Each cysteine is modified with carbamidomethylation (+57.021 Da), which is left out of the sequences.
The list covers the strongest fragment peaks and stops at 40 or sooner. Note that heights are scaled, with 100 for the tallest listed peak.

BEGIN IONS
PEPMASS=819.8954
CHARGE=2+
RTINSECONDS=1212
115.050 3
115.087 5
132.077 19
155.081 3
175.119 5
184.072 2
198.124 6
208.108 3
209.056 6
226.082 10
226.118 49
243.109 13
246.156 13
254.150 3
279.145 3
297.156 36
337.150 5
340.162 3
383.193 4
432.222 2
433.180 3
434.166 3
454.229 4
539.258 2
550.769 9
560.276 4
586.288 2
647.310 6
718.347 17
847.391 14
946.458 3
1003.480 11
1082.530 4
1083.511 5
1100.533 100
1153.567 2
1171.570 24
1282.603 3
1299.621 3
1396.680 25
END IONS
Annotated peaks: [(175.119, "y1"), (246.156, "y2"), (432.222, "y4"), (560.276, "y6"), (647.310, "y7"), (718.347, "y8"), (847.391, "y9"), (946.458, "y10"), (1003.480, "y11"), (1100.533, "y12"), (550.769, "y12++"), (1171.570, "y13"), (586.288, "y13++"), (1299.621, "y14"), (1396.680, "y15"), (243.109, "b2"), (340.162, "b3"), (539.258, "b5"), (1082.530, "y12-H2O"), (1083.511, "y12-NH3"), (1153.567, "y13-H2O"), (1282.603, "y14-NH3"), (226.082, "b2-NH3"), (155.081, "int. PG"), (198.124, "int. QP-CO"), (226.118, "int. QP"), (254.150, "int. PGV"), (297.156, "int. PQA"), (383.193, "int. PGVE"), (454.229, "int. PGVEA")]
Sequence: NQPQAPGVEASGAGEAR
Match confidence: 99%
Mods: none | Precursor error: +0.3 ppm | Explained intensity: 88% | Measured neutral mass: 1637.776 Da

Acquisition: Sample conditions: run type: standard. The spectra were recorded with HCD fragmentation. The sample consists of synthetic peptides.